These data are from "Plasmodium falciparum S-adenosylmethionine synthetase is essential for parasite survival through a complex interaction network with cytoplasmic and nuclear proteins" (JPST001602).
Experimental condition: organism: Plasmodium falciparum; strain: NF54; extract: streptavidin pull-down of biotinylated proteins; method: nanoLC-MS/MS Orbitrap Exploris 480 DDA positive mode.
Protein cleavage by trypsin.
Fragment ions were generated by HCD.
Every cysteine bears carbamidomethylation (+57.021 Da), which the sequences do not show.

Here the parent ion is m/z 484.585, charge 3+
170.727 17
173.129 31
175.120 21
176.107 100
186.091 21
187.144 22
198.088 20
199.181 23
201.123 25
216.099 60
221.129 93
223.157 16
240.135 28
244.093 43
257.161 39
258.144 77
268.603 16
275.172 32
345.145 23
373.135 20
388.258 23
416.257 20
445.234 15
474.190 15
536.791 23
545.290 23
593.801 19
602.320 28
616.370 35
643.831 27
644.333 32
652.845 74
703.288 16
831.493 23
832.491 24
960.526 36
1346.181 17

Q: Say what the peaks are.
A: 275.17 y2 | 388.26 y3 | 616.37 y5 | 831.49 y7 | 416.26 y7^2+ | 960.53 y8 | 545.29 y9^2+ | 602.32 y10^2+ | 652.85 y11^2+ | 257.16 y2-H2O | 258.14 y2-NH3 | 536.79 y9-NH3^2+ | 593.80 y10-NH3^2+ | 643.83 y11-H2O^2+ | 644.33 y11-NH3^2+ | 474.19 b4-H2O | 221.13 a2 | 198.09 int TN-H2O | 216.10 int TN | 244.09 int NE | 373.14 int NEE | 832.49 y7 13C

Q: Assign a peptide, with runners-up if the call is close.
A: FTNEESKDLIQK, 0.99

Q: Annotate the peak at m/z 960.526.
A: m/z 960.526 = y8; the last 8 residues (ESKDLIQK), charge 1+.

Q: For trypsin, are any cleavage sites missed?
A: Missed cleavages: 1; C-terminal to K7.

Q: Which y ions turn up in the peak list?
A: y2, y3, y5, y7, y8, y9, y10 and y11.